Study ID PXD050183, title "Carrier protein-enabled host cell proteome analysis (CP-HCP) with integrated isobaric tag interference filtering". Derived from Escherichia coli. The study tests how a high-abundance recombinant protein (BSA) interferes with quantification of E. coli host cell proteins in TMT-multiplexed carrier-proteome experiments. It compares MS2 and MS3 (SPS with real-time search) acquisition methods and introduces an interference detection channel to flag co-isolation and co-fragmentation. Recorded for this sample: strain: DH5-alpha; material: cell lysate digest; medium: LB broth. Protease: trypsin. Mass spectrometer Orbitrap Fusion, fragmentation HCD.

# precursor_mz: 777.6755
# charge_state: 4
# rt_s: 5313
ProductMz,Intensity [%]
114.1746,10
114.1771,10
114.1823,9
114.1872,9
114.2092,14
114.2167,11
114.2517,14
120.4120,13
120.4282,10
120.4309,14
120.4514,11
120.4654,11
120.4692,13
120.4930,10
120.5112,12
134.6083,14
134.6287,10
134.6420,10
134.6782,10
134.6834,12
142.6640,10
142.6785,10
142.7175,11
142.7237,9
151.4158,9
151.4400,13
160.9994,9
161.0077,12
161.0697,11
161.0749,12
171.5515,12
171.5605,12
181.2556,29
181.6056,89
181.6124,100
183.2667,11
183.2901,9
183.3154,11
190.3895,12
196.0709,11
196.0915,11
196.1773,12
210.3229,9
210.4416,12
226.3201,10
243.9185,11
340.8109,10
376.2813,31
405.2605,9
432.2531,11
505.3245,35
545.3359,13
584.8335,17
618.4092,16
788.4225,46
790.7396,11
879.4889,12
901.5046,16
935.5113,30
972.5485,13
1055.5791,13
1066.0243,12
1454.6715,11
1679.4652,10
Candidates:
* [+229.1629]-AMLQDIATLTGGTVISEEIGMELEK[+229.1629] | 0.90
Formula: C129[13C]8H233N29[15N]2O45S2
Monoisotopic mass: 3106.6547 Da
Share of listed intensity explained: 22%
Bonds covered: 9 of 24
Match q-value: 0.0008
Protein's organism: Escherichia coli
Peak labels: 376.2813 y1 +K[+229.1629], 505.3245 y2 +E, 618.4092 y3 +L, 935.5113 y6 +GME, 432.2531 b2 +[+229.1629]-AM, 545.3359 b3 +L, 788.4225 b5 +QD, 901.5046 b6 +I, 972.5485 b7 +A, 1055.5791 b8-H2O